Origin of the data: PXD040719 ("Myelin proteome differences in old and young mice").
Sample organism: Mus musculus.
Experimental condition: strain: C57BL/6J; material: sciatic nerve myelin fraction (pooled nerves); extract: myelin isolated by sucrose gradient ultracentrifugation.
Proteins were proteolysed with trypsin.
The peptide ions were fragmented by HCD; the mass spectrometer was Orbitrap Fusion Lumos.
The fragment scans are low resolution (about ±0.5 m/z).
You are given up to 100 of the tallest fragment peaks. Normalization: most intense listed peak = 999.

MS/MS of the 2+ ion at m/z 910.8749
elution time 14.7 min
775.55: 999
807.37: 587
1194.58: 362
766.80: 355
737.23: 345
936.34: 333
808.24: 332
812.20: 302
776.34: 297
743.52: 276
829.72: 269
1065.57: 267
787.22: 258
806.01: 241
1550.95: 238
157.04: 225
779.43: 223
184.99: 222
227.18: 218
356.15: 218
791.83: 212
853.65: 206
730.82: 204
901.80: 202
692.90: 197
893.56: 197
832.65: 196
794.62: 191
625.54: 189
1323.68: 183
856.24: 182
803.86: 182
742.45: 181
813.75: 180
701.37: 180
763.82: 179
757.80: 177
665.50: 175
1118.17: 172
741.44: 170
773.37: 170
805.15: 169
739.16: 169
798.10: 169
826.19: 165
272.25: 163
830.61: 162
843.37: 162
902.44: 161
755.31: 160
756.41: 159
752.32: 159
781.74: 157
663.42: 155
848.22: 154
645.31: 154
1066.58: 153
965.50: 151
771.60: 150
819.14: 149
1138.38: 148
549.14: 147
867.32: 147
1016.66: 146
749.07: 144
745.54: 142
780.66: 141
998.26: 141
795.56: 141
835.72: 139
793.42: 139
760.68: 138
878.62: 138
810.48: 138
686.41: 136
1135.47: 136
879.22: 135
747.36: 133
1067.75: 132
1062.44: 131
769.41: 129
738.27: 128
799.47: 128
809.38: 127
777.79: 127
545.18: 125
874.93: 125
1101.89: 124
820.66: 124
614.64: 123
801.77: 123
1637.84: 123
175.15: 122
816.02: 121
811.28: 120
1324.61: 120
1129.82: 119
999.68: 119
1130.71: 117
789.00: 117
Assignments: a2 or y1-H2O = 157.04, y1 = 175.15, b2 = 184.99, b3 = 272.25, y7-H2O = 645.31, y7 = 663.42, y15(2+) = 775.55, y9 = 807.37, y9 13C = 808.24, y16(2+) = 819.14, b8-H2O or y17(2+) = 867.32, p-H2O(2+) = 901.80, y10 = 936.34, y11 = 1065.57, y11 13C = 1066.58, y12 = 1194.58, y13 = 1323.68, y13 13C = 1324.61
Peptide: SPSPEEEEEGSGEGASSR
ID confidence: 99%
Mods: none
Elemental formula: C70H109N21O36
Theoretical neutral mass: 1819.7344 Da
Error: +0.5 ppm
Explained intensity: 26%
Cleavages seen: 9 of 17
Protein: Periaxin (Prx, O55103)
Protein's organism: Mus musculus
Precursor neutral mass: 1819.735 Da